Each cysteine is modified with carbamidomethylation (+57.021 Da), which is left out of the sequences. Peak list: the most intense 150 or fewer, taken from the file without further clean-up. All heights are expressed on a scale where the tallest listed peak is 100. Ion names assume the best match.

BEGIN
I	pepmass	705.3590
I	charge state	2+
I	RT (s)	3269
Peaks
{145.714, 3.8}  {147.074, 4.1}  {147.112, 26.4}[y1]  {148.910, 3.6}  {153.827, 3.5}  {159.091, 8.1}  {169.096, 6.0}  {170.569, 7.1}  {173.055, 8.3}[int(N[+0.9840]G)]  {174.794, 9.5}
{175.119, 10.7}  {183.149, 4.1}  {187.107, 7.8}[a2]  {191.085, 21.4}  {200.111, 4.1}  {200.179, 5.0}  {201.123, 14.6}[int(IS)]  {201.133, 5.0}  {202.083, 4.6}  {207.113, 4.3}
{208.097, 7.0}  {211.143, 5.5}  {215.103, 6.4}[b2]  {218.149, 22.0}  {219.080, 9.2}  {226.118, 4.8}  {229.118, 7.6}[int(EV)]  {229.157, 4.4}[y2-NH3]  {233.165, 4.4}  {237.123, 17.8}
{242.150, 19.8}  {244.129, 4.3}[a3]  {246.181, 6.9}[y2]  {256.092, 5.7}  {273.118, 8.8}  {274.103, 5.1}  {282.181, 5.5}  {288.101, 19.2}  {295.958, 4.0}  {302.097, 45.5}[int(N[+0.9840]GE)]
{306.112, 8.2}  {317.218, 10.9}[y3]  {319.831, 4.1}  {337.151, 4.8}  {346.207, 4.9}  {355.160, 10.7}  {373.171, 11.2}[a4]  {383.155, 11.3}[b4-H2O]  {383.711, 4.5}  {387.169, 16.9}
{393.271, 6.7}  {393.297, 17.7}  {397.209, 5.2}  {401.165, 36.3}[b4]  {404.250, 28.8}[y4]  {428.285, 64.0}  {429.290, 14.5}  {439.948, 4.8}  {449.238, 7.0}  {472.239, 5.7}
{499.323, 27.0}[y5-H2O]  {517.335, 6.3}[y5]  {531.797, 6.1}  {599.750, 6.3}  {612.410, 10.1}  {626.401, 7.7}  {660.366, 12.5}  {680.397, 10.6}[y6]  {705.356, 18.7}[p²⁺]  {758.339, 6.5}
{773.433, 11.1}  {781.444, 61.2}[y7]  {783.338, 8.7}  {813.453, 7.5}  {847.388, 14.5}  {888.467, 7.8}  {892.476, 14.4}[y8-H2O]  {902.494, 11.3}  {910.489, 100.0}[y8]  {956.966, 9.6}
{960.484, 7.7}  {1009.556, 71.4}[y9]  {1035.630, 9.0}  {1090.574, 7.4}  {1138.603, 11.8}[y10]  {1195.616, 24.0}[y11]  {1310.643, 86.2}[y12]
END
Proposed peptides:
* VN[+0.9840]GEVETYISAVK, confident, 99%
Modifications: deamidation on N2 | Calculated monoisotopic mass: 1408.7086 Da | Cleavages seen: 12 of 12

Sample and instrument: Sample organism: Schistosoma mansoni. Sample conditions: material: esophageal fragment of adult worm; time: adult, 45 days after mouse infection. Protease used: trypsin. Acquired on Q Exactive HF.